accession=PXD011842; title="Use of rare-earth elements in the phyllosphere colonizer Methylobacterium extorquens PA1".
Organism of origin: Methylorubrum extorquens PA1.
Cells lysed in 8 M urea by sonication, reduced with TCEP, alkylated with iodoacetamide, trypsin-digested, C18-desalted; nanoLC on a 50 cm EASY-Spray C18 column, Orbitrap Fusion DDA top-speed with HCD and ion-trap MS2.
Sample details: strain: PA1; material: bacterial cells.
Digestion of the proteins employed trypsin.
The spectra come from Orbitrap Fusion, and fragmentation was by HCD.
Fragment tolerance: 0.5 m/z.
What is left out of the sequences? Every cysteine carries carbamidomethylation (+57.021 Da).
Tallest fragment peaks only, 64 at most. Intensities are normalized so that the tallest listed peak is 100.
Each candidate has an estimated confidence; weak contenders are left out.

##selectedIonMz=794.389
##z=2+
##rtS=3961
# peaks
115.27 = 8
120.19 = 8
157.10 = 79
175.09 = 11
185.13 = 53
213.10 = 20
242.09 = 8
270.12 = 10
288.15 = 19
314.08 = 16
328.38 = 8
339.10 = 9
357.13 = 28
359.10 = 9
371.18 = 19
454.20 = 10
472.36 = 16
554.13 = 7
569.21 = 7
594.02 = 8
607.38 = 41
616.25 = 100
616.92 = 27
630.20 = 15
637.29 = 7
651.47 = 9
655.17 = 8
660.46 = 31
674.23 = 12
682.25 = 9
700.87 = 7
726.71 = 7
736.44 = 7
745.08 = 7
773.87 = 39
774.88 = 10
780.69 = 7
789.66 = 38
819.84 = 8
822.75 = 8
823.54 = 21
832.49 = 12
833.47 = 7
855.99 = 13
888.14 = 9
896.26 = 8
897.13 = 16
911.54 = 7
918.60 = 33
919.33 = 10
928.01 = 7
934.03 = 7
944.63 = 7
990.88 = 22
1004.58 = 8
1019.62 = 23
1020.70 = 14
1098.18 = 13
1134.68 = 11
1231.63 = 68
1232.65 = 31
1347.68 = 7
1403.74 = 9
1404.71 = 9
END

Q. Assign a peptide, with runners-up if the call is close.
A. AIGDPDTEEGMALIR
Posterior probability: 99%

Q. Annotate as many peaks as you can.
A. a2 or y1-H2O 157.10, y1 175.09, b2 185.13, b3 242.09, y2-H2O 270.12, y2 288.15, b4-H2O 339.10, b4 357.13, b5 454.20, y4 472.36, b6 569.21, y11-H2O++ 607.38, y11++ 616.25, y6 660.46, y12++ 674.23, y7 789.66, y8 918.60, y9 1019.62, y9 iso1 1020.70, y10 1134.68, y11 1231.63, y11 iso1 1232.65, y13 1403.74, y13 iso1 1404.71

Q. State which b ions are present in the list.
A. b2, b3, b4, b5 and b6.

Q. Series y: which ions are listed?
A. y1, y2, y4, y6, y7, y8, y9, y10, y11, y12 and y13.

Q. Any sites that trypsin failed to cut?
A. It has none.